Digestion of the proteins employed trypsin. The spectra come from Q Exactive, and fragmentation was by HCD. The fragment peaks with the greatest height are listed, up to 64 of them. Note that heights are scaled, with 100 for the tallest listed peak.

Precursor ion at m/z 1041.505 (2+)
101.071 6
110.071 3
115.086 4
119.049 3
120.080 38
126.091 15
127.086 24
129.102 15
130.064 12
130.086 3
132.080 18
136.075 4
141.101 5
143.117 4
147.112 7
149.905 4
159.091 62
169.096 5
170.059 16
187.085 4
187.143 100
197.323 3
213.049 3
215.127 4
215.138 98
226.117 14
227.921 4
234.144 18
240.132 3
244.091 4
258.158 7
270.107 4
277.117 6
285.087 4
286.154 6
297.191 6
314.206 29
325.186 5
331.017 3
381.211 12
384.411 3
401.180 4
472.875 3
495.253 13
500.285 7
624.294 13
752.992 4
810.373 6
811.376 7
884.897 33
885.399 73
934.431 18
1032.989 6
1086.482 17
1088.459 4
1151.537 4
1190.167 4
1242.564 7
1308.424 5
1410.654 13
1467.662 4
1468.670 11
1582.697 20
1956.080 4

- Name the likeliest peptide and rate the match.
  TIVWN[+0.9840]GPAGVFEWENFSK - good

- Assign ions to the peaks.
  {"147.11": "y1", "234.14": "y2", "381.21": "y3", "495.25": "y4", "624.29": "y5", "810.37": "y6", "1086.48": "y8", "1242.56": "y10", "1410.65": "y12", "1582.70": "y14", "884.90": "y15(2+)", "934.43": "y16(2+)", "215.14": "b2", "314.21": "b3", "500.29": "b4", "129.10": "y1-H2O", "130.09": "y1-NH3", "187.14": "a2", "1032.99": "precursor-NH3(2+)", "141.10": "internal PA-CO", "169.10": "internal PA", "226.12": "internal GPA", "244.09": "internal EN", "258.16": "internal VW-CO", "270.11": "internal N[+0.9840]GP", "277.12": "internal FE", "286.15": "internal VW", "325.19": "internal PAGV", "401.18": "internal VWN[+0.9840]", "120.08": "imm. F", "159.09": "imm. W"}

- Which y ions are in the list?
  y1, y2, y3, y4, y5, y6, y8, y10, y12, y14, y15 and y16.

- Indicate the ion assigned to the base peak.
  The peak at m/z 187.143 is the ion a2, which here means the first 2 residues (TI), charge 1+, minus CO.

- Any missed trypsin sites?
  There are none.

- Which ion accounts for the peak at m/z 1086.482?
  Ion: y8. m/z: 1086.482. Corresponds to the last 8 residues (FEWENFSK), charge 1+.